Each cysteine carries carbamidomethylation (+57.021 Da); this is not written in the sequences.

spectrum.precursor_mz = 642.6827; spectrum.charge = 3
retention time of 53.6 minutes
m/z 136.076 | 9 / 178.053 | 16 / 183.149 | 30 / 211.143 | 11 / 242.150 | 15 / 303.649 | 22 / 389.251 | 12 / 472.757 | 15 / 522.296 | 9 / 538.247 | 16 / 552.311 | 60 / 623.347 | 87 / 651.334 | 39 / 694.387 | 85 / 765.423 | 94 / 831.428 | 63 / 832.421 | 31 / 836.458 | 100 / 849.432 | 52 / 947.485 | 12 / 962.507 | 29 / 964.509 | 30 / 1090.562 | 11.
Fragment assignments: 389.25 -> y3 +LTR, 552.31 -> y4 +Y, 623.35 -> y5 +A, 694.39 -> y6 +A, 765.42 -> y7 +A, 836.46 -> y8 +A, 964.51 -> y9 +Q, 211.14 -> b2 +LP, 522.30 -> b5 +PVD, 651.33 -> b6 +E, 849.43 -> b8 +PT, 962.51 -> b9 +L, 1090.56 -> b10 +Q, 947.49 -> y9-NH3, 831.43 -> b8-H2O, 183.15 -> a2, 242.15 -> int(LQ), 538.25 -> int(PPVDE), 136.08 -> Imm-Y
Suggested sequence: LPPVDEPTLQAAAAYLTR (very high, 98%)
Formula: C87H140N22O27
Calculated monoisotopic mass: 1925.0258 Da
Precursor mass error: +0.2 ppm
Share of listed intensity explained: 90%
Backbone bonds with an ion: 11 of 17
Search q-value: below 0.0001
Organism: Amycolatopsis mediterranei
Observed mass: 1925.026 Da
Order taken from the database: L1-P2, P3-D5, P7-T8, L16-R18

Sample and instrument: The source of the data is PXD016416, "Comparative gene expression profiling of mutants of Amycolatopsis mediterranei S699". The origin of the sample is Amycolatopsis mediterranei S699. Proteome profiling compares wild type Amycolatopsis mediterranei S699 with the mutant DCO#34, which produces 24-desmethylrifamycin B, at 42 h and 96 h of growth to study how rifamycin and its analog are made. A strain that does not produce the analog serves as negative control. Sample details: material: cells. Proteins were cut into peptides with trypsin. Instrument used: Q Exactive.